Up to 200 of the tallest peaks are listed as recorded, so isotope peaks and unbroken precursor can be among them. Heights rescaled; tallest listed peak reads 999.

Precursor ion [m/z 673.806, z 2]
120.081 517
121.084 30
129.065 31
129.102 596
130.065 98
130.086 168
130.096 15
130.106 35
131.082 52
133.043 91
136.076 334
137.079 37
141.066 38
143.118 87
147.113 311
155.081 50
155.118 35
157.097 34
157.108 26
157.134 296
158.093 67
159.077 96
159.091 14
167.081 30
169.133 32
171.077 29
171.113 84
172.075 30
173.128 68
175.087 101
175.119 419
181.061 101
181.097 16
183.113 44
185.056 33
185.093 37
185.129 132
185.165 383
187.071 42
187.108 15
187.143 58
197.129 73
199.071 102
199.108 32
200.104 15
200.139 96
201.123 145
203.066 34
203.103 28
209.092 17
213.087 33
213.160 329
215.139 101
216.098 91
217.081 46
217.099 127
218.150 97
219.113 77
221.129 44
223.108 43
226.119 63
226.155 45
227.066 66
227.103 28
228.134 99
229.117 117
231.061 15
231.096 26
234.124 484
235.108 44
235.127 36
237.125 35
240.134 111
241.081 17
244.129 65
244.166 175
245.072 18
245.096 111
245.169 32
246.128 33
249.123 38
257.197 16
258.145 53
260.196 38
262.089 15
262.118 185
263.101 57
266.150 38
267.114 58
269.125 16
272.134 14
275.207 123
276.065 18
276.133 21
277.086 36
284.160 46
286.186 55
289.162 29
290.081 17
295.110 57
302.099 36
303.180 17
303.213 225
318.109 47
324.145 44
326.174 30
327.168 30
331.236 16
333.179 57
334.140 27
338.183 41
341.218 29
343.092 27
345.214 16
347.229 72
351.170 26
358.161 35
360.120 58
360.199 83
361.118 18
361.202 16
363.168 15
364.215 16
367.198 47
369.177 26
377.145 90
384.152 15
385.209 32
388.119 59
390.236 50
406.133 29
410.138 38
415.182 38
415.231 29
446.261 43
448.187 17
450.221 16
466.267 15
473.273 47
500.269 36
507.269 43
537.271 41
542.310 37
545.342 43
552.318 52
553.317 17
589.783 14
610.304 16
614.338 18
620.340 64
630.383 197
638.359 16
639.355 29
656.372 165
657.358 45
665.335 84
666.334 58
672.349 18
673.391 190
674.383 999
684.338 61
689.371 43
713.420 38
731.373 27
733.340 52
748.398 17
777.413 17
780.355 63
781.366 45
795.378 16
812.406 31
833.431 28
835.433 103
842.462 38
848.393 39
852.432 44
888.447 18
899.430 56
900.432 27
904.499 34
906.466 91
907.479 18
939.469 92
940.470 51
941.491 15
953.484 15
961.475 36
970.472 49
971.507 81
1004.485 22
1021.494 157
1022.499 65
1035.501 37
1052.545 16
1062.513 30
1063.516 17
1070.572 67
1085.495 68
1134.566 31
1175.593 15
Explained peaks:
147.113 → y1
275.207 → y2
390.236 → y3
537.271 → y4
684.338 → y5
812.406 → y6
899.430 → y7
450.221 → y7++
970.472 → y8
1085.495 → y9
262.118 → b2
377.145 → b3
448.187 → b4
129.102 → y1-H2O
130.086 → y1-NH3
257.197 → y2-H2O
473.273 → y4-CH4SO
620.340 → y5-CH4SO
748.398 → y6-CH4SO
795.378 → y6-NH3
835.433 → y7-CH4SO
1021.494 → y9-CH4SO
245.096 → b2-NH3
360.120 → b3-NH3
234.124 → a2
334.140 → int. FDA
363.168 → int. SQF
410.138 → int. FM[Oxidation]D
120.081 → imm F
121.084 → imm F isotope
235.127 → a2 isotope
900.432 → y7 isotope
1022.499 → y9-CH4SO isotope
Proposed sequence: NFDASQFM[Oxidation]DKK
Confidence in the match: 99%
PTMs: oxidation on M8 | Molecular formula: C58H87N15O20S | Theoretical neutral mass: 1345.5973 Da | Bonds covered: 9 of 10 | Organism: Treponema denticola | Neutral mass: 1345.597 Da | Order not fixed by the main ion series: N1-F2
Apparently also in the isolation window: VLVEEM[Oxidation]PSVTVK (2+), giving b2 213.160, y3 347.229, y6 630.383, y7 777.413, y8 906.466, y9 1035.501, y10 1134.566

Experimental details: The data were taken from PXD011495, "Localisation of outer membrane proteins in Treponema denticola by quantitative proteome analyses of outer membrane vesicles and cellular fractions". In terms of species, the sample is from Treponema denticola ATCC 35405. Sample details: strain: ATCC 35405. Digestion protease: trypsin. The instrument in this experiment was Q Exactive.